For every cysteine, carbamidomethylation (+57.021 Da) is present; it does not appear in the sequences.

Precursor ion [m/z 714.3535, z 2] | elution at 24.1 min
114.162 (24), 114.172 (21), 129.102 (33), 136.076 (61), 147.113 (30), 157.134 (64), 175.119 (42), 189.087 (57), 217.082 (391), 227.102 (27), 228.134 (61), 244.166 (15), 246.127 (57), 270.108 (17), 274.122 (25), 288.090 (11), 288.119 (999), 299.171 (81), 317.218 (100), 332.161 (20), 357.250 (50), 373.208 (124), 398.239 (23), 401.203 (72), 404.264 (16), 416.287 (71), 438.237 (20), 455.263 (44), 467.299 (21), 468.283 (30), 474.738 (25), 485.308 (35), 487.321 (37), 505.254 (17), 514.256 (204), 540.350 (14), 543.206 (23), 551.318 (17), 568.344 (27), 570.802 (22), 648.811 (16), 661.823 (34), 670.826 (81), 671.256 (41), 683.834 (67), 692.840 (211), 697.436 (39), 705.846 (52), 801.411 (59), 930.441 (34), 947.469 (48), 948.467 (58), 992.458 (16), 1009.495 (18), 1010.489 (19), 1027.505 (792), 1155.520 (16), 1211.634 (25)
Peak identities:
ion	m/z
b3	288.119
y9	1027.505
b2	217.082
y9 2+	514.256
a4	373.208
b4	401.203
y7	801.411
a2	189.087
p-NH3 2+	705.846
y3	357.250
y4	485.308
y1-H2O	129.102
y1	147.113
y4-NH3	468.283
internal PE	227.102
y11	1211.634
internal PESND	543.206
y10 2+	570.802
y4-H2O	467.299
y9-H2O isotope	1010.489
y9-H2O	1009.495
b3-H2O	270.108
y9-H2O 2+	505.254
First choice: SEAIPESNDQPLK [near certain, 99%]
Formula: C60H98N16O24
Calculated monoisotopic mass: 1426.6940 Da
Bond coverage: 7 of 12
Protein: Protein disulfide-isomerase (PSYICH_LOCUS4166, A0A9P0CMB4)
Residues: 355-367
Order not shown by the fragments: S1-E2, P5-E6, S7-D9, P11-L12

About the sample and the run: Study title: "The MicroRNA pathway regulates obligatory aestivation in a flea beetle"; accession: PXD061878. The sample was sourced from Psylliodes chrysocephalus. The sample: material: whole body, adult females (pool of 4). Protease: trypsin. Data were collected with HCD fragmentation on Q Exactive.